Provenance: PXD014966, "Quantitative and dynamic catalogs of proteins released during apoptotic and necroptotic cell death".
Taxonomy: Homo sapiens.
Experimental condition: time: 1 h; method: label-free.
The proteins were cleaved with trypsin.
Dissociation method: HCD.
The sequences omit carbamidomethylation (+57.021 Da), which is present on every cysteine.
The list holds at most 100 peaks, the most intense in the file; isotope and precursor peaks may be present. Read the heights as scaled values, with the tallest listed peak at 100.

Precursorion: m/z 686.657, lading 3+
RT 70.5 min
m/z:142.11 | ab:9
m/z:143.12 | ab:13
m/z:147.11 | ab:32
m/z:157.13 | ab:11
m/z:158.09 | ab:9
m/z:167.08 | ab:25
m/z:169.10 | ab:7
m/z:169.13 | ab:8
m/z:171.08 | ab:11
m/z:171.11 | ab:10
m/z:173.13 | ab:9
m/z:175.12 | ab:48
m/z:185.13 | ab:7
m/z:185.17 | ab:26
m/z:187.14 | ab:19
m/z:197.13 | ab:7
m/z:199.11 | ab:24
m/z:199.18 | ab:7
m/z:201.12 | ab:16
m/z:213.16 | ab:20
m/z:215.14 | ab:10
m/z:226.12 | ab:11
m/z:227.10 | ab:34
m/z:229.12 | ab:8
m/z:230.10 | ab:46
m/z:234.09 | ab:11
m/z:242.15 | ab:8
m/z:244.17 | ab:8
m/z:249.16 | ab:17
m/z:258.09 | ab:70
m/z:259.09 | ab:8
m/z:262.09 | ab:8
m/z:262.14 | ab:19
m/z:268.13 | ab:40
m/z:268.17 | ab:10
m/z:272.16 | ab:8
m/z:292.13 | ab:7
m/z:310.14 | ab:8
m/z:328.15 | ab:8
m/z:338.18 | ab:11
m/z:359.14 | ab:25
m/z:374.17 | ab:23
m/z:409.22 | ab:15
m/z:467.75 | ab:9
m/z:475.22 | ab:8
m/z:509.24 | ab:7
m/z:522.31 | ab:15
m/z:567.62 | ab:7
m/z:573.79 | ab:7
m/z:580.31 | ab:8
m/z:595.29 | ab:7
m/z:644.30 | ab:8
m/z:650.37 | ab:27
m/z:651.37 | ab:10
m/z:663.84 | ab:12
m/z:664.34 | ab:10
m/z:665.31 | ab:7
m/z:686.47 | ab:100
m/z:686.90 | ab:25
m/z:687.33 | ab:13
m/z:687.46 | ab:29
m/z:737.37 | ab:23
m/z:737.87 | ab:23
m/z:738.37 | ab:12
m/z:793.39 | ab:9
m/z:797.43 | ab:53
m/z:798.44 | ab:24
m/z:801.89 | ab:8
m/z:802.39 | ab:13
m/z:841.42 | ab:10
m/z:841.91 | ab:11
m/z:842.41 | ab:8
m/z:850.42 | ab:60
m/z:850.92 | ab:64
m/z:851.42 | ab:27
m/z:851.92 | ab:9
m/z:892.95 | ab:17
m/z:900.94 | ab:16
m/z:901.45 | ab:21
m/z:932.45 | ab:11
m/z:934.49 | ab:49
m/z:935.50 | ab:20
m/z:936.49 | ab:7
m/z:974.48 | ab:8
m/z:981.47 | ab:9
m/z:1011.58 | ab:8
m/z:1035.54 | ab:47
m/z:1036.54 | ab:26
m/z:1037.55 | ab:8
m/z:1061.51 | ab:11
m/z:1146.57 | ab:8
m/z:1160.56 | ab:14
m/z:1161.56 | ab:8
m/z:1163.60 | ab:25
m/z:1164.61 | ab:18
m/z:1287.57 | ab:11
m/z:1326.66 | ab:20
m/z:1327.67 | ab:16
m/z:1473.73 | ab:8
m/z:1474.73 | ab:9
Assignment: PCTPEFYQTHFQLAYR - confident, 99%
Mods: only the fixed ones | Formula: C95H132N24O26S | Backbone bonds with an ion: 14 of 15 | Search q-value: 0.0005 | From protein: Caspase-2 (CASP2, P42575) | Protein positions: 178-193 | Taxon: Homo sapiens
Fragment assignments: 175.12 -> y_1 +R, 338.18 -> y_2 +Y, 409.22 -> y_3 +A, 522.31 -> y_4 +L, 650.37 -> y_5 +Q, 797.43 -> y_6 +F, 934.49 -> y_7 +H, 467.75 -> y_7^2, 1035.54 -> y_8 +T, 1163.60 -> y_9 +Q, 1326.66 -> y_10 +Y, 663.84 -> y_10^2, 1473.73 -> y_11 +F, 737.37 -> y_11^2, 801.89 -> y_12^2 +E, 850.42 -> y_13^2 +P, 900.94 -> y_14^2 +T, 258.09 -> b_2 +PC, 359.14 -> b_3 +T, 158.09 -> y_1-NH3, 1146.57 -> y_9-NH3, 573.79 -> y_9-NH3^2, 841.42 -> y_13-H2O^2, 841.91 -> y_13-NH3^2, 230.10 -> a_2, 157.13 -> int. LA-CO, 171.11 -> int. TP-CO, 185.13 -> int. LA, 199.11 -> int. TP, 227.10 -> int. PE, 234.09 -> int. CT-CO, 242.15 -> int. QL, 262.09 -> int. CT, 292.13 -> int. YQ, 310.14 -> int. TPE-H2O, 328.15 -> int. TPE, 374.17 -> int. PEF, 475.22 -> int. TPEF, 259.09 -> b_2 M+1, 651.37 -> y_5 M+1, 664.34 -> y_10^2 M+1, 737.87 -> y_11^2 M+1, 738.37 -> y_11^2 M+2, 798.44 -> y_6 M+1, 802.39 -> y_12^2 M+1, 842.41 -> y_13-NH3^2 M+1, 850.92 -> y_13^2 M+1, 851.42 -> y_13^2 M+2, 851.92 -> y_13^2 M+3, 901.45 -> y_14^2 M+1, 935.50 -> y_7 M+1, 936.49 -> y_7 M+2, 1036.54 -> y_8 M+1, 1037.55 -> y_8 M+2, 1164.61 -> y_9 M+1, 1327.67 -> y_10 M+1, 1474.73 -> y_11 M+1